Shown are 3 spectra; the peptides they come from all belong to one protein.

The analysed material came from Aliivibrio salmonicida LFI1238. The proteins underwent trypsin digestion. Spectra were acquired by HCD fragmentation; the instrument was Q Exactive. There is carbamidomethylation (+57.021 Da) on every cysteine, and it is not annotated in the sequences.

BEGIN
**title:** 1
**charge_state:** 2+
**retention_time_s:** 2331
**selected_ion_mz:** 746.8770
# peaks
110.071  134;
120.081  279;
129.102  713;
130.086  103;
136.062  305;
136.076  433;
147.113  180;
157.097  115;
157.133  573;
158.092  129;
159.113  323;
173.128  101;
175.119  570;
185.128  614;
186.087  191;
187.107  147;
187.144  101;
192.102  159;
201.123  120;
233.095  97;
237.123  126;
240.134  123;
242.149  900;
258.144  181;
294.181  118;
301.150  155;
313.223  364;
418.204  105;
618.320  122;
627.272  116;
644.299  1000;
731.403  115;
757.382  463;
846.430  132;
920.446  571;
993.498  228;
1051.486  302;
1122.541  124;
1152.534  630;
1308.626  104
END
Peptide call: ALGVTMYLPEQDR
ID confidence: firm
Runners-up: none found
Ions assigned:
- 129.102: internal GV-CO
- 136.076: immonium Y
- 157.097: internal GV
- 157.133: a2
- 158.092: y1-NH3
- 173.128: internal VT-CO
- 175.119: y1
- 185.128: b2
- 201.123: internal VT
- 233.095: internal TM
- 240.134: internal GVT-H2O
- 242.149: b3
- 258.144: internal GVT
- 418.204: y3
- 627.272: y5-NH3
- 644.299: y5
- 757.382: y6
- 920.446: y7
- 1051.486: y8
- 1152.534: y9
- 1308.626: y11

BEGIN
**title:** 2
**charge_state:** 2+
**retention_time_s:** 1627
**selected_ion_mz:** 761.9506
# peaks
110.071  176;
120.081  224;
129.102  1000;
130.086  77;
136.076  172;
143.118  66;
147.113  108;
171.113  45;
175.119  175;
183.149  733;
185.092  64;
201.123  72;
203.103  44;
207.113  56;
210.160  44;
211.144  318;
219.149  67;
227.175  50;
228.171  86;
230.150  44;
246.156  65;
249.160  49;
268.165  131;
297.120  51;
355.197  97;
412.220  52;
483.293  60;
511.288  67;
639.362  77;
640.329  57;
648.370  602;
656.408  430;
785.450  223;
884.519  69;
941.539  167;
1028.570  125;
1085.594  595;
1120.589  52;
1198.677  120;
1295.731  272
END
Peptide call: KVPLGSGVEPSLIAR
ID confidence: firm
Runners-up: none found
Ions assigned:
- 143.118: internal LG-CO
- 171.113: internal LG
- 175.119: y1
- 185.092: internal PS
- 201.123: internal SL
- 210.160: b2-H2O
- 211.144: b2-NH3
- 227.175: internal LI
- 228.171: b2
- 246.156: y2
- 268.165: internal PLG
- 355.197: internal PLGS
- 412.220: internal PLGSG
- 511.288: internal PLGSGV
- 639.362: y13-H2O++
- 648.370: y13++
- 656.408: y6
- 785.450: y7
- 884.519: y8
- 941.539: y9
- 1028.570: y10
- 1085.594: y11
- 1198.677: y12
- 1295.731: y13

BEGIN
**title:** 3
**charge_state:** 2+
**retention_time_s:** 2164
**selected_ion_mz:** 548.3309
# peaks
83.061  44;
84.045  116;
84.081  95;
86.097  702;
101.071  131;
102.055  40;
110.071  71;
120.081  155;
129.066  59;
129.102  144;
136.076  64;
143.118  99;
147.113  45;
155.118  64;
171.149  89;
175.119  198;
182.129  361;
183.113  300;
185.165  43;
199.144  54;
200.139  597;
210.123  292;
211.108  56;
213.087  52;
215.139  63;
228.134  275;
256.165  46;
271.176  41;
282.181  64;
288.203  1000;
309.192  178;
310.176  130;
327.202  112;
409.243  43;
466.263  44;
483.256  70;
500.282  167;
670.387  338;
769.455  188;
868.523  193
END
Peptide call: QVVVGLPDIR
ID confidence: firm
Runners-up: none found
Ions assigned:
- 84.045: immonium Q-NH3
- 86.097: immonium L/I
- 101.071: a1
- 171.149: internal VV-CO
- 175.119: y1
- 199.144: internal VV
- 200.139: a2
- 210.123: b2-H2O
- 211.108: b2-NH3
- 213.087: internal PD
- 228.134: b2
- 256.165: internal VVG
- 271.176: y2-NH3
- 288.203: y2
- 309.192: b3-H2O
- 310.176: b3-NH3
- 327.202: b3
- 409.243: b4-NH3
- 466.263: b5-NH3
- 483.256: y4-NH3
- 500.282: y4
- 670.387: y6
- 769.455: y7
- 868.523: y8

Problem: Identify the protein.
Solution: ATP-dependent zinc metalloprotease FtsH (hflB, B6END6).

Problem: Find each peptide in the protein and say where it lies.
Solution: QVVVGLPDIR (317-326), KVPLGSGVEPSLIAR (338-352), ALGVTMYLPEQDR (443-455).

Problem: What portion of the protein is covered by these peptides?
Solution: Of 660 residues, they cover 38 (6%).